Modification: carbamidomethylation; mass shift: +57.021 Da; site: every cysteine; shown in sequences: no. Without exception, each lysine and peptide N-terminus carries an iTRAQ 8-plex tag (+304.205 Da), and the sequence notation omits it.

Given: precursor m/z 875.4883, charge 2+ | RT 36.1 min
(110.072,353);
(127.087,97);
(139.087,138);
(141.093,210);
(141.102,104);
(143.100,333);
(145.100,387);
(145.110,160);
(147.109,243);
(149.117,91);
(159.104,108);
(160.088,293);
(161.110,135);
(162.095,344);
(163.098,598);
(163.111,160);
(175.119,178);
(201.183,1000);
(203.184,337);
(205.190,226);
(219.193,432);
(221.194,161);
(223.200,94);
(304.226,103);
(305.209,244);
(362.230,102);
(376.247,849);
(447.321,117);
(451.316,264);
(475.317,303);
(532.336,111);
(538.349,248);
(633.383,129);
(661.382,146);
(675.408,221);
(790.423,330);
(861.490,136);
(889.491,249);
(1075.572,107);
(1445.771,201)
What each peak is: 451.316 (y(1)), 538.349 (y(2)), 675.408 (y(3)), 861.490 (y(4)), 376.247 (b(1)), 475.317 (b(2)), 532.336 (b(3)), 661.382 (b(4)), 790.423 (b(5)), 889.491 (b(6)), 1075.572 (b(7)), 447.321 (a(2)), 633.383 (a(4)), 110.072 (immonium H)
Best candidate: AVGEEVWHSK
P(correct): 99%
Alternatives: none close
Mods: only the fixed ones; Molecular formula: C65[13C]14H124N20[15N]2O22; Calculated mass: 1748.9671 Da; Cleavages seen: 9 of 9; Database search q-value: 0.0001; Protein match: Neural cell adhesion molecule 1 (NCAM1, P13591); Observed mass: 1748.962 Da; Residues the ladder does not order: none

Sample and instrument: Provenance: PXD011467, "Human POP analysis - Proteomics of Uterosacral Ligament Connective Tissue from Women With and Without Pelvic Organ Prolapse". The sample material stems from Homo sapiens. Sample conditions: material: uterosacral ligament connective tissue. Digested with trypsin. Which instrument? Q Exactive.